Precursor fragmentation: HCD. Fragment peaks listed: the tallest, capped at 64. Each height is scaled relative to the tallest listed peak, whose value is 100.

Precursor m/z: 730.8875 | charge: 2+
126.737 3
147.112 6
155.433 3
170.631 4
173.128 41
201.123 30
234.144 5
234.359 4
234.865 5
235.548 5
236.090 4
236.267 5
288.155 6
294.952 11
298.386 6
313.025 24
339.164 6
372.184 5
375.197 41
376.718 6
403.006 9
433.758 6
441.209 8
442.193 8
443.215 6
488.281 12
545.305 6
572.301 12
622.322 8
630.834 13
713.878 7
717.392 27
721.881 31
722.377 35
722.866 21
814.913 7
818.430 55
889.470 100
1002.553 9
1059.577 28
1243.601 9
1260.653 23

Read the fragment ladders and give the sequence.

Given a precursor m/z of 730.8875 and a charge of 2+, the neutral mass equals 1459.760 Da.

y series, read from the C-terminus, starting from water plus a proton (19.018):
y1 147.112: +128.094 = K
y3 375.197: +228.085 = maybe M + P, or N + N; order not shown
y4 488.281: +113.084 = L/I
y6 717.392: +229.111 = maybe Q + T; order not shown
y7 818.430: +101.038 = T
y8 889.470: +71.040 = A
y9 1002.553: +113.083 = L/I
y10 1059.577: +57.024 = G
y12 1260.653: +201.076 = maybe N + S; order not shown
Beyond the last y ion, up to the whole peptide (MH+): 200.11 = maybe L/I + S, or T + V; order not shown

Series: b; read from: N-terminus; start: a proton (1.007):
b2 201.123: +200.116 = maybe L/I + S, or T + V; order not shown
b3 288.155: +87.032 = S
b? 572.301: +284.146 = maybe F + H, or Q + R; order not shown

The complement of y 1059.577 lies 114.04 from b 288.155: N

Reading, N- to C-terminus: [200.116]SNGLAT[229.111]L[228.085]K (unresolved stretches are given as masses). I and L are not distinguished.

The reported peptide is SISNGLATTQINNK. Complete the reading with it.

Gap 200.116 -> SI (200.116)
Gap 229.111 -> TQ (229.106)
Gap 228.085 -> NN (228.086)
The whole peptide comes to 1459.763 Da, against 1459.760 measured.

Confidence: 99%
Ion assignments:
y1 147.112
a2 173.128
b2 201.123
b3 288.155
ISNG internal 372.184
y3 375.197
b5-H2O 441.209
b5-NH3 442.193
y4 488.281
b6 572.301
y12-NH3++ 622.322
y12++ 630.834
y6 717.392
p-H2O++ 721.881
p-NH3++ 722.377
y7 818.430
y8 889.470
y9 1002.553
y10 1059.577
y12 1260.653